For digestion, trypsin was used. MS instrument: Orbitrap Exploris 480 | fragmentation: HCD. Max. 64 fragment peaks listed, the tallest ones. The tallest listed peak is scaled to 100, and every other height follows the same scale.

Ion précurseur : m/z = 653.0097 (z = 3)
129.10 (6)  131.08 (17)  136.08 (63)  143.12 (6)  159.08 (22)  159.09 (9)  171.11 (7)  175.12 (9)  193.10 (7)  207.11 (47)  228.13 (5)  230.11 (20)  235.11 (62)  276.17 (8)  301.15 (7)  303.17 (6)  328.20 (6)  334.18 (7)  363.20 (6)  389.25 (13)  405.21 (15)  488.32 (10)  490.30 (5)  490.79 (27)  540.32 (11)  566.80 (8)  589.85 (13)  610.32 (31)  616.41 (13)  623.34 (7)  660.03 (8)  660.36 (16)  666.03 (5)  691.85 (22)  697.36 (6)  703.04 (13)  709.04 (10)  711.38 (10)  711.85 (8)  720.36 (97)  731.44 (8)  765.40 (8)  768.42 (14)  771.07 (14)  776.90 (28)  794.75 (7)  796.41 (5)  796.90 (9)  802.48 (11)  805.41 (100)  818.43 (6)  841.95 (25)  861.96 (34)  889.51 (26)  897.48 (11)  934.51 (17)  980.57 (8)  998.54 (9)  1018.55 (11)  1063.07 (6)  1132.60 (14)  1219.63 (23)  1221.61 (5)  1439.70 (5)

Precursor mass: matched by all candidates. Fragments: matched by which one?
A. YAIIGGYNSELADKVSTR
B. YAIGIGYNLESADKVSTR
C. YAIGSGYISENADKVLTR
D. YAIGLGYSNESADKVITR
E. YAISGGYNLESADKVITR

Option D: YAIGLGYSNESADKVITR. Matches (b and y ions) = 14 for A, 14 for B, 16 for C, 22 for D and 14 for E.

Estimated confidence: 99%
Identified fragments: y1 = 175.12; y2 = 276.17; y3 = 389.25; y4 = 488.32; y5 = 616.41; y6 = 731.44; y7 = 802.48; y8 = 889.51; y9 = 1018.55; y10 = 1132.60; y10(2+) = 566.80; y11 = 1219.63; y11(2+) = 610.32; y12(2+) = 691.85; y13 = 1439.70; y13(2+) = 720.36; y14(2+) = 776.90; y15(2+) = 805.41; y16(2+) = 861.96; y17(2+) = 897.48; b2 = 235.11; b4 = 405.21; y13-NH3(2+) = 711.85; y15-H2O(2+) = 796.41; y15-NH3(2+) = 796.90; a2 = 207.11; internal-SA-CO = 131.08; internal-IG-CO = 143.12; internal-SA = 159.08; internal-IG = 171.11; internal-GLG = 228.13; internal-LGY = 334.18; Y immonium = 136.08